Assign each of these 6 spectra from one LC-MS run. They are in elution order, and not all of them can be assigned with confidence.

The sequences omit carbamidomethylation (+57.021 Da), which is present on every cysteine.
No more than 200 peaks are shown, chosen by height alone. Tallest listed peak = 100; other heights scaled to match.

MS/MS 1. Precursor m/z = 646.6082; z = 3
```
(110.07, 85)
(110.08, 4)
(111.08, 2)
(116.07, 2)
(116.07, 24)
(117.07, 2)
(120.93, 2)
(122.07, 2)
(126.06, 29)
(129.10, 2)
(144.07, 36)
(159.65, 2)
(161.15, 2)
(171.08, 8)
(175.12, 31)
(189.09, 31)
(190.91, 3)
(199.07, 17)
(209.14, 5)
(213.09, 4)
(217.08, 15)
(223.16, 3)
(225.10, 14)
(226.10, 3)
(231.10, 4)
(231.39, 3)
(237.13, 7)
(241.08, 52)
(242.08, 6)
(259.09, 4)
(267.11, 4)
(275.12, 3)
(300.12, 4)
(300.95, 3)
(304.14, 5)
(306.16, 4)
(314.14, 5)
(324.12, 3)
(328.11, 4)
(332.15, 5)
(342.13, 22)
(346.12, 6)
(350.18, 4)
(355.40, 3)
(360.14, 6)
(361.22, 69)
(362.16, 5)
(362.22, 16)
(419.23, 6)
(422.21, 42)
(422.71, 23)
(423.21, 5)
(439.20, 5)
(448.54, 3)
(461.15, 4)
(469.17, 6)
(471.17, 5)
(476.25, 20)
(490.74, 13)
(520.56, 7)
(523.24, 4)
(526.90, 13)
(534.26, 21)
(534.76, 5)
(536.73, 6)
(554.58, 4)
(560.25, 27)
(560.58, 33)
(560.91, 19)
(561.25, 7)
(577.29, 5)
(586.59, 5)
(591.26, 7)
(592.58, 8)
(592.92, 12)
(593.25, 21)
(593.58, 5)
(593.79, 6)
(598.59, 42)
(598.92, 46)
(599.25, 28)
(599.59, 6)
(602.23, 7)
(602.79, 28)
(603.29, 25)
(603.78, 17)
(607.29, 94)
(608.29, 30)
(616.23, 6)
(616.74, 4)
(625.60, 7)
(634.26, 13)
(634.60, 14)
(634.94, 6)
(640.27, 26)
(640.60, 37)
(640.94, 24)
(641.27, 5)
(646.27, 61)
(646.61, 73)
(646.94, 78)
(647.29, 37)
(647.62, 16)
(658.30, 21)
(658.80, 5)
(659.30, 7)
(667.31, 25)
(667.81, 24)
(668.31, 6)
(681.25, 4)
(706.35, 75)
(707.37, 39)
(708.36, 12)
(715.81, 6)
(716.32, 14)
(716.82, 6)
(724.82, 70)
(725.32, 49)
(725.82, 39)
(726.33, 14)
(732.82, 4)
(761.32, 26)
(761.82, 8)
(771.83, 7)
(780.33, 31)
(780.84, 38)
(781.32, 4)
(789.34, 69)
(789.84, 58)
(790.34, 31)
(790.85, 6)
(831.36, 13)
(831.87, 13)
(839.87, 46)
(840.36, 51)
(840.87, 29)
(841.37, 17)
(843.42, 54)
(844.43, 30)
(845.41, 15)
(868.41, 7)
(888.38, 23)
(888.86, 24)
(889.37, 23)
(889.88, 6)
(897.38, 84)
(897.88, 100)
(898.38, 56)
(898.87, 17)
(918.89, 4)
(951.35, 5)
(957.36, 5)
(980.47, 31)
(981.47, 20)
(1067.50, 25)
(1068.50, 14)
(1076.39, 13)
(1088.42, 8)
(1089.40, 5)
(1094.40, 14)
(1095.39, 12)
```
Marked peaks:
175.12	y1 +R
361.22	y3 +SV
476.25	y4 +D
607.29	y5 +M
706.35	y6 +V
843.42	y7 +H
422.21	y7(2+)
980.47	y8 +H
490.74	y8(2+)
1067.50	y9 +S
534.26	y9(2+)
602.79	y10(2+) +H
667.31	y11(2+) +E
724.82	y12(2+) +D
789.34	y13(2+) +E
839.87	y14(2+) +T
560.25	y14(3+)
897.38	y15(2+) +D
598.59	y15(3+)
593.79	y10-18(2+)
658.30	y11-18(2+)
715.81	y12-18(2+)
780.33	y13-18(2+)
780.84	y13-17(2+)
888.38	y15-18(2+)
888.86	y15-17(2+)
640.60	p-18(3+)
646.61	p(3+)
189.09	internal DT-28
199.07	internal DT-18
209.14	internal HV-28
213.09	internal TE-18
217.08	internal DT
225.10	internal HS
231.10	internal TE
237.13	internal HV
267.11	internal EH
275.12	internal HH
328.11	internal DTE-18
346.12	internal DTE
362.16	internal HSH
461.15	internal DTED
469.17	internal DEHS
110.07	immonium H
111.08	immonium H iso1
226.10	internal HS iso1
362.22	y3 iso1
422.71	y7(2+) iso1
423.21	y7(2+) iso2
534.76	y9(2+) iso1
560.58	y14(3+) iso1
560.91	y14(3+) iso2
561.25	y14(3+) iso3
598.92	y15(3+) iso1
599.25	y15(3+) iso2
599.59	y15(3+) iso3
603.29	y10(2+) iso1
608.29	y5 iso1
640.94	p-18(3+) iso1
646.94	p(3+) iso1
658.80	y11-18(2+) iso1
659.30	y11-18(2+) iso2
667.81	y11(2+) iso1
725.32	y12(2+) iso1
725.82	y12(2+) iso2
726.33	y12(2+) iso3
789.84	y13(2+) iso1
790.34	y13(2+) iso2
790.85	y13(2+) iso3
840.36	y14(2+) iso1
840.87	y14(2+) iso2
841.37	y14(2+) iso3
889.37	y15-17(2+) iso1
897.88	y15(2+) iso1
898.38	y15(2+) iso2
981.47	y8 iso1
Peptide: (carb)-TDTEDEHSHHVMDSVR
Probability correct: 0.99
Calculated mass: 1936.7970 Da | Protein: Tetratricopeptide repeat protein 5 (TTC5, Q8N0Z6) | Location: 151-166

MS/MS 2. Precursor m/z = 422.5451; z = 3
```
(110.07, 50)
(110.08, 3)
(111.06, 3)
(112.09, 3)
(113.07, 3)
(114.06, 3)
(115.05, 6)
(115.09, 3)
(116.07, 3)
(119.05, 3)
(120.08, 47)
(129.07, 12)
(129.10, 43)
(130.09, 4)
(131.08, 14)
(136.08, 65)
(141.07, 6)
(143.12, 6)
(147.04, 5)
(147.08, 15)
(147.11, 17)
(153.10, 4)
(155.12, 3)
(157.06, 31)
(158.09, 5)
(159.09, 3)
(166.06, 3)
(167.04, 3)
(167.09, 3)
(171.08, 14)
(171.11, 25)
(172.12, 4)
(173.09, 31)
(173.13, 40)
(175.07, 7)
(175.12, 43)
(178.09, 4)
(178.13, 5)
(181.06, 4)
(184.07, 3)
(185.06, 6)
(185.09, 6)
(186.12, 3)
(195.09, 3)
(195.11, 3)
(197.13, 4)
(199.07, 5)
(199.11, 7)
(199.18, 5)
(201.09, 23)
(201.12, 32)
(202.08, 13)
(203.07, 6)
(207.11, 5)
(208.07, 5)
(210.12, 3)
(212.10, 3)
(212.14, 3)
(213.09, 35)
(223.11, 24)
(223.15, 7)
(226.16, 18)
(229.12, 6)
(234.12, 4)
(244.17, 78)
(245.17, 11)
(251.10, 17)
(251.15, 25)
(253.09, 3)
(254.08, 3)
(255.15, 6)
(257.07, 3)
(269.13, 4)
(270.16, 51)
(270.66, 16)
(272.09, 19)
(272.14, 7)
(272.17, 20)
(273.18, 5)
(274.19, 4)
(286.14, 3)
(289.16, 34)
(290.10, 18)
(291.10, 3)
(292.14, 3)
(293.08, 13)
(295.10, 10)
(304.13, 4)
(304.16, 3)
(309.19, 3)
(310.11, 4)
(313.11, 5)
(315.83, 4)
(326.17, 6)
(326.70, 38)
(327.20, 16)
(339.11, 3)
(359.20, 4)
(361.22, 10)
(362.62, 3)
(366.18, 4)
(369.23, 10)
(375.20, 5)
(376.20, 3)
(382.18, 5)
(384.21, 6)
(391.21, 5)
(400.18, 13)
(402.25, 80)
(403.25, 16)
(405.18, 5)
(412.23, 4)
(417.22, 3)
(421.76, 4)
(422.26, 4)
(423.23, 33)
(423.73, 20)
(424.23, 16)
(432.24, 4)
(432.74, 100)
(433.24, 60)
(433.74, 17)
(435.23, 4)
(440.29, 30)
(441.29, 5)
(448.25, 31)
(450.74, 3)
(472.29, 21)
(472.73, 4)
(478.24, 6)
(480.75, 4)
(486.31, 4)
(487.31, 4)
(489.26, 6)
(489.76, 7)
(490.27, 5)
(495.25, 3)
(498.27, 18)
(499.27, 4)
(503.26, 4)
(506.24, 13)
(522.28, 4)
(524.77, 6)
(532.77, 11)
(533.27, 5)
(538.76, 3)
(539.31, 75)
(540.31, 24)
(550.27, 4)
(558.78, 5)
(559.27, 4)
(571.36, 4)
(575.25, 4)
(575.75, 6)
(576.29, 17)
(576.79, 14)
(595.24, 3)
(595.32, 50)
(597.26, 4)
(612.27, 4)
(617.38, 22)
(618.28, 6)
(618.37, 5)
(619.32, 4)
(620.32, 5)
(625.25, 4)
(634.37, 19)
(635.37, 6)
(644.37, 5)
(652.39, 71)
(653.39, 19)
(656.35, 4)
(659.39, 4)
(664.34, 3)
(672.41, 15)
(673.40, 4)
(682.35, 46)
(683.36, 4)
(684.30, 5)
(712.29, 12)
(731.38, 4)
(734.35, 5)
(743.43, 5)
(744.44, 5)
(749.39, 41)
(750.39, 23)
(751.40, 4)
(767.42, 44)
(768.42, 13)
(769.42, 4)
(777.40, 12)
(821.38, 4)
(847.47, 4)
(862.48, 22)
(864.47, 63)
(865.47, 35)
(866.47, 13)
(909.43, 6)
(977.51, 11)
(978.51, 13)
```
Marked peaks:
175.12	y1 +R
289.16	y2 +N
402.25	y3 +L
539.31	y4 +H
270.16	y4(2+)
652.39	y5 +L
326.70	y5(2+)
767.42	y6 +D
384.21	y6(2+)
864.47	y7 +P
432.74	y7(2+)
978.51	y8 +N
489.76	y8(2+)
114.06	b1 +(ac)-A
201.09	b2 +S
158.09	y1-17
272.14	y2-17
522.28	y4-17
480.75	y8-18(2+)
524.77	y9-17(2+)
173.09	a2
326.17	internal PDL
366.18	internal DLH
110.07	immonium H
112.09	immonium R-17
270.66	y4(2+) iso1
327.20	y5(2+) iso1
403.25	y3 iso1
433.24	y7(2+) iso1
433.74	y7(2+) iso2
540.31	y4 iso1
653.39	y5 iso1
768.42	y6 iso1
769.42	y6 iso2
865.47	y7 iso1
866.47	y7 iso2
Peptide: (ac)-ASSNPDLHLNR
Probability correct: 0.99
Calculated mass: 1264.6160 Da | Protein: Tetratricopeptide repeat protein 5 (TTC5, Q8N0Z6) | Location: 220-230

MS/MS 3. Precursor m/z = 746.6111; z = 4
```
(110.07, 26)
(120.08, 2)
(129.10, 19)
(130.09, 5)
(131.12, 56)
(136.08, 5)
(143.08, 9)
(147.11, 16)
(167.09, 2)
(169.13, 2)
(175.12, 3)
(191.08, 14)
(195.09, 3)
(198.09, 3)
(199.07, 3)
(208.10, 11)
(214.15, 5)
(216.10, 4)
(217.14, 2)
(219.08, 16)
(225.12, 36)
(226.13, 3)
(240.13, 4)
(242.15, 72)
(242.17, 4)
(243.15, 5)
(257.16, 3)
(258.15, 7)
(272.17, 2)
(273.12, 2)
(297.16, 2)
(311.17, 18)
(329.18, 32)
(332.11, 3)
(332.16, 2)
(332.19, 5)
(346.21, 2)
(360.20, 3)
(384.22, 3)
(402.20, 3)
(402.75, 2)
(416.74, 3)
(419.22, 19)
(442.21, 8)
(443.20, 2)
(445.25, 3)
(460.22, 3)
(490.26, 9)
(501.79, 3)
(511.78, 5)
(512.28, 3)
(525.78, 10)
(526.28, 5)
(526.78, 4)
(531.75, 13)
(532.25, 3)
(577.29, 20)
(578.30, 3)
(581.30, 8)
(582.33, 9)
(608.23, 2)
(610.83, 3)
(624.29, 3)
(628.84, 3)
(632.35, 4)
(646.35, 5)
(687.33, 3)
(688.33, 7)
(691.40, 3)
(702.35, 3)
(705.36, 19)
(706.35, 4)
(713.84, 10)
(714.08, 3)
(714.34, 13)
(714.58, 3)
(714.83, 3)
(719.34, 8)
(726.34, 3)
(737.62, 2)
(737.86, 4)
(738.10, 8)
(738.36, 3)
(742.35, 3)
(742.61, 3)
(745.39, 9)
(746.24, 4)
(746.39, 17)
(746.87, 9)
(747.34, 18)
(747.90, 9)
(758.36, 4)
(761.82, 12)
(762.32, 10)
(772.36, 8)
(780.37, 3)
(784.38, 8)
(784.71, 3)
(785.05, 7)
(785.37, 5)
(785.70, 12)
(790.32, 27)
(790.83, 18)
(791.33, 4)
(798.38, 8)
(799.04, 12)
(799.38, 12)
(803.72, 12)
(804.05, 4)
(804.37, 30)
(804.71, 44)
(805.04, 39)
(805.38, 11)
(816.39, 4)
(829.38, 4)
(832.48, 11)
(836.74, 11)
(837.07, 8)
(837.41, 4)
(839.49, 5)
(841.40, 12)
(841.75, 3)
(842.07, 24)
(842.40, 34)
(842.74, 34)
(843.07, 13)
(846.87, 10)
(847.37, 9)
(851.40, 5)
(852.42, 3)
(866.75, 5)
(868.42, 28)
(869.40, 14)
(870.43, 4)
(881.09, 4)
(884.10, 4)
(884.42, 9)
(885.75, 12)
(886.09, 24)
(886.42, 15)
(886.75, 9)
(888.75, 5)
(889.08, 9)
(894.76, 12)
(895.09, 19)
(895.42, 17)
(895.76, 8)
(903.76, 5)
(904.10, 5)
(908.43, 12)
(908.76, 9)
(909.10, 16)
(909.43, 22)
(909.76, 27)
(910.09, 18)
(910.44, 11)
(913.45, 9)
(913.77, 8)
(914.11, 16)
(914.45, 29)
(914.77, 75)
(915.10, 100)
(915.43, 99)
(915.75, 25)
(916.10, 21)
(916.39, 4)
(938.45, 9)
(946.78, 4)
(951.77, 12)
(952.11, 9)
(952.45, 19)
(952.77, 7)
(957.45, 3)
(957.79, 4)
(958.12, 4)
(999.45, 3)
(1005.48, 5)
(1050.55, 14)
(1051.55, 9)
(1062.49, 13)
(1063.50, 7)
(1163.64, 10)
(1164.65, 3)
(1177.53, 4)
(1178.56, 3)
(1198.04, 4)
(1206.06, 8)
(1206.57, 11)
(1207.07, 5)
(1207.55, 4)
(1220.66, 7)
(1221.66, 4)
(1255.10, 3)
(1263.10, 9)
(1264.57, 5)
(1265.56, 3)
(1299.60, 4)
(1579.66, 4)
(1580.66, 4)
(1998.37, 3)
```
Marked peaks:
147.11	y1 +K
332.19	y3 +GQ
419.22	y4 +S
490.26	y5 +A
577.29	y6 +S
705.36	y7 +Q
868.42	y8 +Y
1005.48	y9 +H
1062.49	y10 +G
531.75	y10(2+)
1177.53	y11 +D
1264.57	y12 +S
785.05	y22(3+)
242.15	b2 +LQ
329.18	b3 +S
460.22	b4 +M
646.35	b12(2+)
884.42	b25(3+)
129.10	y1-18
130.09	y1-17
257.16	y2-18
258.15	y2-17
402.20	y4-17
688.33	y7-17
225.12	b2-17
311.17	b3-18
442.21	b4-18
443.20	b4-17
214.15	a2
198.09	internal ASG-18
216.10	internal ASG
273.12	internal SGQ
110.07	immonium H
136.08	immonium Y
226.13	b2-17 iso1
243.15	b2 iso1
532.25	y10(2+) iso1
578.30	y6 iso1
1063.50	y10 iso1
1265.56	y12 iso1
Peptide: LQSMLGSLRPAHLGPCSDGHYQSASGQK as its M+1 isotope
Probability correct: 0.60
Alternative assignments: LQSMLGSLRPAHLGPCSDGHYQ(deam)SASGQK 0.30
A deamidated peptide is hard to tell from a heavier isotope of the unmodified one.
Protein: Tetratricopeptide repeat protein 5 (TTC5, Q8N0Z6) | Location: 289-316

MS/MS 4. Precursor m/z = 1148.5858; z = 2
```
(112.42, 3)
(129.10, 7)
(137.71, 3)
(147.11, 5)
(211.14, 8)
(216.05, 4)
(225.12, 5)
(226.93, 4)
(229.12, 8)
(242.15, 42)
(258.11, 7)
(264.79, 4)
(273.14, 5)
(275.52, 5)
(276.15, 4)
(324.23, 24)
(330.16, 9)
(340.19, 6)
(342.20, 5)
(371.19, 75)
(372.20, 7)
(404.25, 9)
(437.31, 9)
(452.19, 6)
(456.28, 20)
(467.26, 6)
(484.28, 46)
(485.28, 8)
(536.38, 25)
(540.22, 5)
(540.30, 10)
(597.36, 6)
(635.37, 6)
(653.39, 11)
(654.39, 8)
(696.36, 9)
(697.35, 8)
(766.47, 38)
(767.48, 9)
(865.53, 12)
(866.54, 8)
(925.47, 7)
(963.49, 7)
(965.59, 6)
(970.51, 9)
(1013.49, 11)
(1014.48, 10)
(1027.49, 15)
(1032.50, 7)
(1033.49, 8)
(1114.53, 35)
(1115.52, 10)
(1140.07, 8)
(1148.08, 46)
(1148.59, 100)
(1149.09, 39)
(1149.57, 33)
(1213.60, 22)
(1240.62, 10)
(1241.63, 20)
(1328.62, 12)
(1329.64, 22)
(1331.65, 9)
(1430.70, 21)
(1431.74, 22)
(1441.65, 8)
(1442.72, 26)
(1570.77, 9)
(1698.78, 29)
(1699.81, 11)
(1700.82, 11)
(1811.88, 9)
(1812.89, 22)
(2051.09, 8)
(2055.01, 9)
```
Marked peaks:
147.11	y1 +K
276.15	y2 +E
404.25	y3 +K
696.36	y5 +YE
1013.49	y8 +TSE
1114.53	y9 +T
1213.60	y10 +V
1328.62	y11 +D
1570.77	y13 +Q(deam)L
1699.81	y14 +E
1812.89	y15 +I
963.49	y16(2+) +I
2055.01	y17 +E
242.15	b2 +IQ
371.19	b3 +E
484.28	b4 +I
597.36	b5 +I
129.10	y1-18
225.12	b2-17
467.26	b4-17
456.28	a4
1140.07	p-17(2+)
258.11	internal QE
372.20	b3 iso1
485.28	b4 iso1
697.35	y5 iso1
1700.82	y14 iso1
Peptide: IQEIIEQ(deam)LDVTTSEYEKEK
Probability correct: 0.70
Alternative assignments: IQEIIEQLDVTTSEYEKEK as its M+1 isotope 0.15
A deamidated peptide is hard to tell from a heavier isotope of the unmodified one.
Protein: 60 kDa heat shock protein, mitochondrial (HSPD1, P10809) | Location: 371-389
Probably co-isolated: VETPLLLVVNGKPQGSSSQAVAT, charge 2, m/z 1148.13; its peaks: b2 229.12, b3 330.16, b6 653.39, b7 766.47, y11 1032.50

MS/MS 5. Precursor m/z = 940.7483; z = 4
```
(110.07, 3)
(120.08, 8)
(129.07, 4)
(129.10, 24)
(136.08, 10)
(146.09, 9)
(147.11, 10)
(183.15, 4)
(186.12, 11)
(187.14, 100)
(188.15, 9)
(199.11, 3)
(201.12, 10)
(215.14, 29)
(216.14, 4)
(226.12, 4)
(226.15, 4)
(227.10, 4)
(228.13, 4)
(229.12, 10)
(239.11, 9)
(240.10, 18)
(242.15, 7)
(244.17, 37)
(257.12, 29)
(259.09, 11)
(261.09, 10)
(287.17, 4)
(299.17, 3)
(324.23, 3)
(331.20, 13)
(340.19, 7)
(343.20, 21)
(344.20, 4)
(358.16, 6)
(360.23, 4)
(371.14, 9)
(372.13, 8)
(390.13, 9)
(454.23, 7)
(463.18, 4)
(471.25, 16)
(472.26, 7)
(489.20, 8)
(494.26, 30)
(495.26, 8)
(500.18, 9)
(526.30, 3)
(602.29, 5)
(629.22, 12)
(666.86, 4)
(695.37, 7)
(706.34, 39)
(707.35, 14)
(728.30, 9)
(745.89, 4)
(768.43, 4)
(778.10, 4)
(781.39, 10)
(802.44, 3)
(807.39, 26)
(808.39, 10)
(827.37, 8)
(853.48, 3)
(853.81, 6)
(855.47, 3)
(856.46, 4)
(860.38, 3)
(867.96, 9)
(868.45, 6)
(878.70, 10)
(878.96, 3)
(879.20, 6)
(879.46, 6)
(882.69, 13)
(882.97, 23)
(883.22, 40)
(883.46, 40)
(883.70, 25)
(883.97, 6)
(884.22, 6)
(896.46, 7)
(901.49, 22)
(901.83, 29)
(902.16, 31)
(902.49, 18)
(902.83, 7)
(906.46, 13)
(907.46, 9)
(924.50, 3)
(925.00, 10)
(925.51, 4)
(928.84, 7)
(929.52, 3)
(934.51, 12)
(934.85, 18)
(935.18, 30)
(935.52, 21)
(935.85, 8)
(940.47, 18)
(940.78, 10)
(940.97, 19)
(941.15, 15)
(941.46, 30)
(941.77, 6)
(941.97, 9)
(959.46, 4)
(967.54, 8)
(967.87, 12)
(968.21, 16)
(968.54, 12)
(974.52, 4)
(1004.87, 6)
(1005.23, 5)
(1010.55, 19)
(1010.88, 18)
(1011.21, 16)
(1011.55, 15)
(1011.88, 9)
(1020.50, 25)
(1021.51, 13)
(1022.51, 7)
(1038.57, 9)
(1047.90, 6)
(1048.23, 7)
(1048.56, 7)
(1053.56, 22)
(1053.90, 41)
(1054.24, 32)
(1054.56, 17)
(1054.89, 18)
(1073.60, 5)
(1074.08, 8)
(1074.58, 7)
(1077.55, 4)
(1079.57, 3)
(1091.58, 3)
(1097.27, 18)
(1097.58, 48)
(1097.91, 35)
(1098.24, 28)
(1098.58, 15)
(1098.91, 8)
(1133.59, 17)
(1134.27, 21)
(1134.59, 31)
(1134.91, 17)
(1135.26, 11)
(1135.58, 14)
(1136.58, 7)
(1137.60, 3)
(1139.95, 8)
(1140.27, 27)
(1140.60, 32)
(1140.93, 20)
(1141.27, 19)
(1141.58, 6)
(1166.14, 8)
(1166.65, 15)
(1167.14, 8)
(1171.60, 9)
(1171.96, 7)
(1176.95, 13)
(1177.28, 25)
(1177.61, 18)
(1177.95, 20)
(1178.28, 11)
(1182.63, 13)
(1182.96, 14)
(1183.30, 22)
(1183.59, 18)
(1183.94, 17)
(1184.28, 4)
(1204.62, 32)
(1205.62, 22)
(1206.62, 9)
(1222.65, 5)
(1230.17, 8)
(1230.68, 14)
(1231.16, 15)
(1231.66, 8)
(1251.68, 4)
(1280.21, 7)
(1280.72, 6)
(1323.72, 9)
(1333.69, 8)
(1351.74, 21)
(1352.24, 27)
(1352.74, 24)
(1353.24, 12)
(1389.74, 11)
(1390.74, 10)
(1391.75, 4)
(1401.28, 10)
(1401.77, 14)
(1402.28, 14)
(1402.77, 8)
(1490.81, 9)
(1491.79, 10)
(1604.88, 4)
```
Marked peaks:
147.11	y1 +K
244.17	y2 +P
331.20	y3 +S
494.26	y4 +Y
706.34	y6 +PD
807.39	y7 +T
906.46	y8 +V
1020.50	y9 +N
1133.59	y10 +L
1204.62	y11 +A
666.86	y12(2+) +K
1389.74	y13 +G
695.37	y13(2+)
1490.81	y14 +T
745.89	y14(2+)
802.44	y15(2+) +L
867.96	y16(2+) +M
924.50	y17(2+) +L
1073.60	y20(2+) +AQV
1166.14	y22(2+) +GK
1230.17	y23(2+) +Q
853.48	y24(3+) +V
1351.74	y26(2+) +GS
901.49	y26(3+)
1401.28	y27(2+) +V
934.51	y27(3+)
967.54	y28(3+) +V
1010.55	y29(3+) +E
1053.56	y30(3+) +E
1139.95	y32(3+) +QM
1182.63	y33(3+) +Q
215.14	b2 +TL
343.20	b3 +Q
471.25	b4 +Q
602.29	b5 +M
860.38	b7 +EE
959.46	b8 +V
129.10	y1-18
226.15	y2-18
454.23	b4-17
187.14	a2
186.12	internal GK
199.11	internal TP
201.12	internal VT
228.13	internal VQ
229.12	internal EV
242.15	internal LQ
257.12	internal QQ
259.09	internal EE
261.09	internal ME
287.17	internal TGK
299.17	internal AQV
344.20	internal VLM
358.16	internal EEV
372.13	internal MEE-18
390.13	internal MEE
463.18	internal PDYS
472.26	internal QVLM
489.20	internal MEEV
136.08	immonium Y
188.15	a2 iso1
216.14	b2 iso1
495.26	y4 iso1
707.35	y6 iso1
808.39	y7 iso1
853.81	y24(3+) iso1
901.83	y26(3+) iso1
902.16	y26(3+) iso2
902.49	y26(3+) iso3
907.46	y8 iso1
934.85	y27(3+) iso1
935.18	y27(3+) iso2
935.52	y27(3+) iso3
967.87	y28(3+) iso1
968.21	y28(3+) iso2
968.54	y28(3+) iso3
1021.51	y9 iso1
1022.51	y9 iso2
1053.90	y30(3+) iso1
1054.24	y30(3+) iso2
1182.96	y33(3+) iso1
1183.30	y33(3+) iso2
1205.62	y11 iso1
1206.62	y11 iso2
1352.24	y26(2+) iso1
1352.74	y26(2+) iso2
1353.24	y26(2+) iso3
1390.74	y13 iso1
1391.75	y13 iso2
1401.77	y27(2+) iso1
1402.28	y27(2+) iso2
1402.77	y27(2+) iso3
Peptide: TLQQMEEVVGSVQGKAQVLMLTGKALNVTPDYSPK
Probability correct: 0.99
Calculated mass: 3758.9587 Da | Protein: Tetratricopeptide repeat protein 5 (TTC5, Q8N0Z6) | Location: 53-87

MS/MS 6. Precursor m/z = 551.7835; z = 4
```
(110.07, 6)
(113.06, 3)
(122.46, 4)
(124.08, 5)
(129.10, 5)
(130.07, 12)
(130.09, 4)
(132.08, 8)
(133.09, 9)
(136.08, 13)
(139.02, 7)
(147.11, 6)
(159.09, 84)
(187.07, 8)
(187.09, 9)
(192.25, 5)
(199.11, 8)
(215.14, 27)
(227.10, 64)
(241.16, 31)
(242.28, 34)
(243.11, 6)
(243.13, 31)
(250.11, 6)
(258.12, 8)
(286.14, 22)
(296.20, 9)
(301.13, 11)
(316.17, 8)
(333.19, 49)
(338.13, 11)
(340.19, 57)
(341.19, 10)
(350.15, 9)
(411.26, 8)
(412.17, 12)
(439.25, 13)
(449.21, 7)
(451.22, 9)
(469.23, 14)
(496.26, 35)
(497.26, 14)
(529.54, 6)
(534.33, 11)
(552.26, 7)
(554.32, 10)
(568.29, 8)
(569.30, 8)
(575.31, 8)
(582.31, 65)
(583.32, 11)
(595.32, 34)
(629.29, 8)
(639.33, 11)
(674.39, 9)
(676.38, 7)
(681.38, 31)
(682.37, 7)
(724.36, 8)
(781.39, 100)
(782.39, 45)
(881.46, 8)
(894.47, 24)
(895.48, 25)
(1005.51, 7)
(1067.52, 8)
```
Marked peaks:
147.11	y1 +K
333.19	y2 +W
496.26	y3 +Y
595.32	y4 +V
724.36	y5 +E
781.39	y6 +G
894.47	y7 +L
243.13	b2 +LE
340.19	b3 +P
469.23	b4 +E
582.31	b5 +L
681.38	b6 +V
881.46	b8 +EA
1067.52	b9 +W
129.10	y1-18
130.09	y1-17
316.17	y2-17
1005.51	y8-17
451.22	b4-18
215.14	a2
554.32	a5
187.07	internal GE
199.11	internal EP-28
227.10	internal EP
243.11	internal NQ
258.12	internal AW
286.14	internal GEV
301.13	internal WN
350.15	internal YW
439.25	internal PELV
449.21	internal GEVY
136.08	immonium Y
159.09	immonium W
341.19	b3 iso1
497.26	y3 iso1
583.32	b5 iso1
782.39	y6 iso1
895.48	y7 iso1
Peptide: LEPELVEAWNQLGEVYWK as its M+1 isotope
Probability correct: 0.90
Calculated mass: 2202.0997 Da | Protein: Tetratricopeptide repeat protein 5 (TTC5, Q8N0Z6) | Location: 98-115

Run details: The biological source of the sample is Homo sapiens. Proteolytic enzyme: trypsin. Which fragmentation method? HCD.